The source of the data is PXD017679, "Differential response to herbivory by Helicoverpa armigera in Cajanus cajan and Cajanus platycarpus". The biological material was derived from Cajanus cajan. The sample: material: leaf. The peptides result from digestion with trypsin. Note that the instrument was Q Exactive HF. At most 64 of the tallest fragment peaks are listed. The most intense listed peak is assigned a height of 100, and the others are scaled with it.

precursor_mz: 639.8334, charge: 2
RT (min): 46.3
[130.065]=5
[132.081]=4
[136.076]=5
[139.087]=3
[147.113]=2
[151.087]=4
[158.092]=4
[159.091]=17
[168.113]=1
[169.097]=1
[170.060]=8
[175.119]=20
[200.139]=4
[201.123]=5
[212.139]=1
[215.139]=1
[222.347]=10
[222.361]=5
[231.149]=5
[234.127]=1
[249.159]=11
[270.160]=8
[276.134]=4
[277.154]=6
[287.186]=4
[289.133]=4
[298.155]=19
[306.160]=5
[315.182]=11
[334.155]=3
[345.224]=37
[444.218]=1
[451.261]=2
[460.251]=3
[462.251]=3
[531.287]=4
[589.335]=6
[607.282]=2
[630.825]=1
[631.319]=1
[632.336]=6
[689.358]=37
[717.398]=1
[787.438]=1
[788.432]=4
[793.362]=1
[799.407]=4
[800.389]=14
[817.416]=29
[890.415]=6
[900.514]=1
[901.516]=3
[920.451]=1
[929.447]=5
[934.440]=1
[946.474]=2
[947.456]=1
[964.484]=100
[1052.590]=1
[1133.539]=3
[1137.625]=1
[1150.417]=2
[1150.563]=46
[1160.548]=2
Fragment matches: 175.119: y1 +R, 345.224: y3 +AV, 460.251: y4 +D, 531.287: y5 +A, 632.336: y6 +T, 689.358: y7 +G, 817.416: y8 +Q, 964.484: y9 +F, 1150.563: y10 +W, 315.182: b2 +KW, 462.251: b3 +F, 934.440: b8, 158.092: y1-NH3, 799.407: y8-H2O, 800.389: y8-NH3, 946.474: y9-H2O, 947.456: y9-NH3, 1133.539: y10-NH3, 298.155: b2-NH3, 287.186: a2, 630.825: precursor-H2O++, 631.319: precursor-NH3++, 276.134: int FQ, 306.160: int WF-CO, 334.155: int WF, 159.091: immonium W
Proposed peptide: KWFQGTADAVR (99%)
Mods: none | Molecular formula: C58H87N17O16 | Precursor error: +0.5 ppm | Intensity explained: 73% | Bond coverage: 9 of 10 | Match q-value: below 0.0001